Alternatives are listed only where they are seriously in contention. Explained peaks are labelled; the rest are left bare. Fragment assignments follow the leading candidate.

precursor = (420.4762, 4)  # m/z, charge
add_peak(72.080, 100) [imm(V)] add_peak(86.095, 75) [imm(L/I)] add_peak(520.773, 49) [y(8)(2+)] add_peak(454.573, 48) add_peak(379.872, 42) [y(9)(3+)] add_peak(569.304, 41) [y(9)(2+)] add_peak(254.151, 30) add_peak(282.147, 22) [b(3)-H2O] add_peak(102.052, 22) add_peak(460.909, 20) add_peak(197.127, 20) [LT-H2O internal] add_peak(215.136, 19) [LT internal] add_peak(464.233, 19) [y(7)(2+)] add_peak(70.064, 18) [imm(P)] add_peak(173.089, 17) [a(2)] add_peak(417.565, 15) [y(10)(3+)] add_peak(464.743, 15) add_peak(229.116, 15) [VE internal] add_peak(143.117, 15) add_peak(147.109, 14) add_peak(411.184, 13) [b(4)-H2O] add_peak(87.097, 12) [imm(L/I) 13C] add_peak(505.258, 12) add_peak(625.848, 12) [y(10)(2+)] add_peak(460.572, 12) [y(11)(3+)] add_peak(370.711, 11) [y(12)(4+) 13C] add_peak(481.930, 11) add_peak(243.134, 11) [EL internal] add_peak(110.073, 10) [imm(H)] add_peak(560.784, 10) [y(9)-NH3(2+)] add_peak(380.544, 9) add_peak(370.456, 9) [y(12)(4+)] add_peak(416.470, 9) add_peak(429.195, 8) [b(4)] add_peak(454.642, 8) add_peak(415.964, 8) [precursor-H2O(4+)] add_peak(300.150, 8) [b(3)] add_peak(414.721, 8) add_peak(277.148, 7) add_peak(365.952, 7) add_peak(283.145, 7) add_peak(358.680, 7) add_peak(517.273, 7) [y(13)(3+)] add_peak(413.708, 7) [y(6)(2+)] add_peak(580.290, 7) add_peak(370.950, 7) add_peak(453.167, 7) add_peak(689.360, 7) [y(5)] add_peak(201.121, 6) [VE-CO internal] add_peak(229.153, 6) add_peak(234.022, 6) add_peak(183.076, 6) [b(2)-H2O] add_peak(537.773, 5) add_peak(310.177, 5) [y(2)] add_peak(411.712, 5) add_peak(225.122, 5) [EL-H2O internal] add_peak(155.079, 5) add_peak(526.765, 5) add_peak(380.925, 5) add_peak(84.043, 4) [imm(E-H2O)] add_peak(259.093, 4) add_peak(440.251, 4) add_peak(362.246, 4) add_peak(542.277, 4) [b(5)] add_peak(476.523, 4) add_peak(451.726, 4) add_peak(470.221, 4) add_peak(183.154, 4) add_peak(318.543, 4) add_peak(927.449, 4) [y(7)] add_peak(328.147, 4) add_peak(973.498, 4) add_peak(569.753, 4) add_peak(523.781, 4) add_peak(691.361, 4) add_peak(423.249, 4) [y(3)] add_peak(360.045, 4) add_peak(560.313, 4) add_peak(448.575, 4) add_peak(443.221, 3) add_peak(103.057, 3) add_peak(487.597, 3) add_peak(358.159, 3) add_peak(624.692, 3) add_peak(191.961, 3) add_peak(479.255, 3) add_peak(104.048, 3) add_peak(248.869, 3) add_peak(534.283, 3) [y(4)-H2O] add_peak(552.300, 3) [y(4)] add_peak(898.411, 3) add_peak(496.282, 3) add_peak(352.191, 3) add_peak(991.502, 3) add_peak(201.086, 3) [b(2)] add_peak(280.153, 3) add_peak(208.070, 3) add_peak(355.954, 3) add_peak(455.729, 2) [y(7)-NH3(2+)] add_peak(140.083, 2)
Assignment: EAVELPLTHHELYK
Estimated probability: 0.99
Modified residues: none; Chemical formula: C77H119N19O23; Intensity explained: 61%; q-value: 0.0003; Protein: 26S protease regulatory subunit 6B-like protein (L484_018812, W9R6T4); Observed mass: 1677.876 Da

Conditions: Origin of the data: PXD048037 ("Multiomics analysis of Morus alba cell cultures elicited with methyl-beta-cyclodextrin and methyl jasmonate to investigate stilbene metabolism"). This sample is of Morus alba origin. Conditions of this sample: material: suspension culture cells; extract: total protein, phenol extraction, tryptic digest. Digested with trypsin. These are CID spectra acquired on 6550 iFunnel Q-TOF LC/MS.